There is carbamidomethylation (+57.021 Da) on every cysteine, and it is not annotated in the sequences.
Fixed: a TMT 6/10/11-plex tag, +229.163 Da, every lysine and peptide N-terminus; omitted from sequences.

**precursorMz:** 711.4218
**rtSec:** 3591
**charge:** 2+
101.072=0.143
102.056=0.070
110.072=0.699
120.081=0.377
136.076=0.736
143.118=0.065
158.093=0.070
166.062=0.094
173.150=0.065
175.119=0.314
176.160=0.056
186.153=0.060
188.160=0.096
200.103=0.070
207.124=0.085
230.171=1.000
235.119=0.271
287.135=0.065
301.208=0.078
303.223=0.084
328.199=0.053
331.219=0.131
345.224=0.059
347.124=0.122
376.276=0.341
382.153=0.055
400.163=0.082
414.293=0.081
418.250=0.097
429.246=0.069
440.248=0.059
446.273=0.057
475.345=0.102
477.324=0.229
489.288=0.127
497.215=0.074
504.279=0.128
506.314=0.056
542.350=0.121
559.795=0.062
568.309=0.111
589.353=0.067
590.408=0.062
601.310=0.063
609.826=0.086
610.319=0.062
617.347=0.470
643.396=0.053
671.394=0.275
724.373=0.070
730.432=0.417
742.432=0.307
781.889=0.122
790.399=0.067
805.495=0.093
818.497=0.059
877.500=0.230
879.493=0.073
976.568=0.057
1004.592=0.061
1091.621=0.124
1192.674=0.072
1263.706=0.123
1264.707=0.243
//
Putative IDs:
- TSAQLFVTGIR (prob. 0.99)
Molecular formula: C61[13C]4H109N16[15N]O18; Precursor mass error: +3.5 ppm; Share of listed intensity explained: 42%; Bond coverage: 9 of 10; Protein: Titin (Ttn, A2ASS6); Protein positions: 13352-13362; Observed mass: 1420.829 Da
Peak identities: y1 = 175.12, y3 = 345.22, y4 = 446.27, y7 = 805.50, y9 = 1004.59, y10 = 1091.62, b1 = 331.22, b2 = 418.25, b3 = 489.29, b4 = 617.35, b5 = 730.43, b6 = 877.50, b7 = 976.57, y1-NH3 = 158.09, y3-NH3 = 328.20, y4-NH3 = 429.25, a1 = 303.22, a4 = 589.35, internal-SAQ = 287.14, imm Q = 101.07, imm F = 120.08, intact tag = 230.17

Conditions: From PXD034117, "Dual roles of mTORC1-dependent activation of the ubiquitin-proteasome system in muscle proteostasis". Organism: Mus musculus. enzyme=trypsin. Mass spectrometer: Q Exactive HF.